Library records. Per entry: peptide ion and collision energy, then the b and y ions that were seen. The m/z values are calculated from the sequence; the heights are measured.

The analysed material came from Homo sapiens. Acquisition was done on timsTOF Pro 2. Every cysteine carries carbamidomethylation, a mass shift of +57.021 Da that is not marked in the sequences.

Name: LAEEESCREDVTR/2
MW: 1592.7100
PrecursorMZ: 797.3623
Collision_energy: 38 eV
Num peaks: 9
375.24 999 y3
443.21 284 b4
490.26 270 y4
619.30 292 y5
975.42 489 b8
1104.46 211 b9
1219.49 197 b10
1318.56 87 b11
1419.61 292 b12

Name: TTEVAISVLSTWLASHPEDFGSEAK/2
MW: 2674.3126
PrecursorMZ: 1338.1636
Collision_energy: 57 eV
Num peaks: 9
347.19 999 y3
491.25 270 y5
502.25 297 b5
615.33 945 b6
638.31 891 y6
979.44 972 y9
1001.55 756 b10
1116.50 270 y10
1401.76 594 b13

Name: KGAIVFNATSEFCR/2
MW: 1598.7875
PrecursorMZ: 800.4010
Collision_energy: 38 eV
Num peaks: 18
257.16 467 b3
370.24 287 b4
469.31 999 b5
482.22 82 y3
611.26 475 y4
616.38 90 b6
799.34 352 y6
801.46 385 b8
870.38 115 y7
902.51 213 b9
984.42 279 y8
989.54 172 b10
1131.49 663 y9
1230.56 180 y10
1265.65 180 b12
1343.64 82 y11
1414.68 115 y12
1471.70 279 y13

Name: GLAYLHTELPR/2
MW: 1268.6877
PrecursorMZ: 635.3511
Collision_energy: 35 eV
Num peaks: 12
242.15 540 b3
272.17 940 y2
385.26 576 y3
405.21 835 b4
514.30 705 y4
518.30 729 b5
615.35 717 y5
752.40 705 y6
865.49 118 y7
998.53 317 b9
1028.55 999 y8
1099.59 329 y9

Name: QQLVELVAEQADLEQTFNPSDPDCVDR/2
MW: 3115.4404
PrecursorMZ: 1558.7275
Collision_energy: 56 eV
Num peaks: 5
761.32 999 y6
1174.48 765 y10
1324.67 617 b12
1422.60 255 y12
1566.80 744 b14

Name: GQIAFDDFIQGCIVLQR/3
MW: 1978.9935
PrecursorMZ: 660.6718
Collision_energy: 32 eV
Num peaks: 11
416.26 323 y3
515.33 808 y4
517.28 573 b5
628.41 764 y5
788.44 426 y6
845.47 999 y7
894.40 309 b8
973.52 529 y8
1086.61 353 y9
1348.70 412 y11
1610.80 441 y13

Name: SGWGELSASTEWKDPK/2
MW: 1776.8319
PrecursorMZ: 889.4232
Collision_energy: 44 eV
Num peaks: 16
244.17 720 y2
331.14 338 b3
359.19 705 y3
388.16 661 b4
487.29 999 y4
517.20 191 b5
630.29 514 b6
673.37 338 y5
717.32 397 b7
788.36 191 b8
903.46 309 y7
990.49 441 y8
1061.53 470 y9
1148.56 147 y10
1261.64 338 y11
1534.68 294 b14

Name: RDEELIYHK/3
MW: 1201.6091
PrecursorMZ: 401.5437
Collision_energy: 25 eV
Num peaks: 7
401.18 661 b3
447.24 602 y3
530.22 999 b4
560.32 176 y4
643.30 162 b5
756.39 720 b6
919.45 176 b7

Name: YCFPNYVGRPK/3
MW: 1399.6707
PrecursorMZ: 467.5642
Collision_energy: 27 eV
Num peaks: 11
244.17 160 y2
324.10 368 b2
457.29 999 y4
465.76 456 y8++
471.17 88 b3
539.30 471 y9++
556.36 815 y5
682.27 352 b5
719.42 288 y6
833.46 88 y7
930.52 312 y8

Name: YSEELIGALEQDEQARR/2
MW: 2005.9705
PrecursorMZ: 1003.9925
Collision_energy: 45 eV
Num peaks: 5
659.36 999 y5
735.36 353 b6
1031.49 369 y8
1272.63 154 y11
1348.63 369 b12

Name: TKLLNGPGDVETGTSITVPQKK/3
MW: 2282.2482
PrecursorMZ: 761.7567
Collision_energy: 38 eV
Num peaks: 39
230.15 954 b2
275.21 702 y2
343.23 657 b3
350.72 207 y6++
403.27 108 y3
448.75 675 b9++
450.78 783 y8++
456.32 144 b4
498.28 360 b10++
500.32 990 y4
501.30 432 y9++
529.81 477 y10++
562.80 441 b11++
580.34 576 y11++
599.39 774 y5
613.32 423 b12++
627.38 90 b6
641.84 504 b13++
644.86 288 y12++
692.36 180 b14++
700.44 999 y6
735.88 225 b15++
781.46 207 b8
813.52 252 y7
828.94 414 y16++
857.45 441 y17++
896.48 207 b9
900.55 117 y8
914.48 846 y18++
971.02 549 y19++
995.55 432 b10
1001.60 585 y9
1027.56 621 y20++
1058.62 234 y10
1124.59 387 b11
1159.67 369 y11
1225.64 99 b12
1288.71 288 y12
1383.71 387 b14

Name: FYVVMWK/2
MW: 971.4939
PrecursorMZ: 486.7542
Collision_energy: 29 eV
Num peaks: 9
311.14 273 b2
333.19 820 y2
410.21 105 b3
464.23 945 y3
509.28 57 b4
563.30 439 y4
640.32 110 b5
662.37 999 y5
825.43 139 y6

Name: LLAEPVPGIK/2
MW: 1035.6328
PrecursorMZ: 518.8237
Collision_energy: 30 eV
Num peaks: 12
227.18 47 b2
260.20 49 y2
298.21 43 b3
317.22 42 y3
414.27 999 y4
427.26 54 b4
513.34 31 y5
610.39 380 y6
739.43 123 y7
777.45 25 b8
810.47 300 y8
923.56 67 y9